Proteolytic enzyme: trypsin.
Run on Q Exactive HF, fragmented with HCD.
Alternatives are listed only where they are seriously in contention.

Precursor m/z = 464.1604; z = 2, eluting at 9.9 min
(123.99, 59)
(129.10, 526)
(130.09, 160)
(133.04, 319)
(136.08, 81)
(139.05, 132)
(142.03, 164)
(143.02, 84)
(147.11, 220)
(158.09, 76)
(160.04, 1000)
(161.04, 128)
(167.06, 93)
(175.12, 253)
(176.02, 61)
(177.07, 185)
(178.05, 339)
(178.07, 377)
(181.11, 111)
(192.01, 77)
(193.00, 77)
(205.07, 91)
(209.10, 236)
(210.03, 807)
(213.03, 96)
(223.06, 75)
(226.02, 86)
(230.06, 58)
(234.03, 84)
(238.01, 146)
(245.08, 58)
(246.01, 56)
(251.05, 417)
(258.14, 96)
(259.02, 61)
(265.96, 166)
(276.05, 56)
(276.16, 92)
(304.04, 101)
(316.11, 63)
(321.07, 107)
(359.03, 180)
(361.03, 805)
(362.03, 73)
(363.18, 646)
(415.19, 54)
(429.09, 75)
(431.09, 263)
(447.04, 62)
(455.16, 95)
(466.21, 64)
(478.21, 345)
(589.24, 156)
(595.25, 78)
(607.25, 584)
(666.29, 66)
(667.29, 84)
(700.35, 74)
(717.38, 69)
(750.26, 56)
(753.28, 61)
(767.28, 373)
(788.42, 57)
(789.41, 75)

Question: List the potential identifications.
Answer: {"C[+57.0215]C[+57.0215]EDGMR": "99%"}

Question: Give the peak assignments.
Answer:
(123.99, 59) [?]
(129.10, 526) [?]
(130.09, 160) [?]
(133.04, 319) [a1]
(136.08, 81) [?]
(139.05, 132) [?]
(142.03, 164) [?]
(143.02, 84) [?]
(147.11, 220) [?]
(158.09, 76) [y1-NH3]
(160.04, 1000) [?]
(161.04, 128) [?]
(167.06, 93) [?]
(175.12, 253) [y1]
(176.02, 61) [?]
(177.07, 185) [?]
(178.05, 339) [?]
(178.07, 377) [?]
(181.11, 111) [?]
(192.01, 77) [?]
(193.00, 77) [?]
(205.07, 91) [?]
(209.10, 236) [?]
(210.03, 807) [?]
(213.03, 96) [?]
(223.06, 75) [?]
(226.02, 86) [?]
(230.06, 58) [?]
(234.03, 84) [?]
(238.01, 146) [?]
(245.08, 58) [?]
(246.01, 56) [?]
(251.05, 417) [?]
(258.14, 96) [?]
(259.02, 61) [?]
(265.96, 166) [?]
(276.05, 56) [?]
(276.16, 92) [?]
(304.04, 101) [?]
(316.11, 63) [?]
(321.07, 107) [b2]
(359.03, 180) [?]
(361.03, 805) [?]
(362.03, 73) [?]
(363.18, 646) [y3]
(415.19, 54) [?]
(429.09, 75) [?]
(431.09, 263) [?]
(447.04, 62) [?]
(455.16, 95) [parent-H2O(2+)]
(466.21, 64) [?]
(478.21, 345) [y4]
(589.24, 156) [y5-H2O]
(595.25, 78) [?]
(607.25, 584) [y5]
(666.29, 66) [?]
(667.29, 84) [?]
(700.35, 74) [?]
(717.38, 69) [?]
(750.26, 56) [y6-NH3]
(753.28, 61) [?]
(767.28, 373) [y6]
(788.42, 57) [?]
(789.41, 75) [?]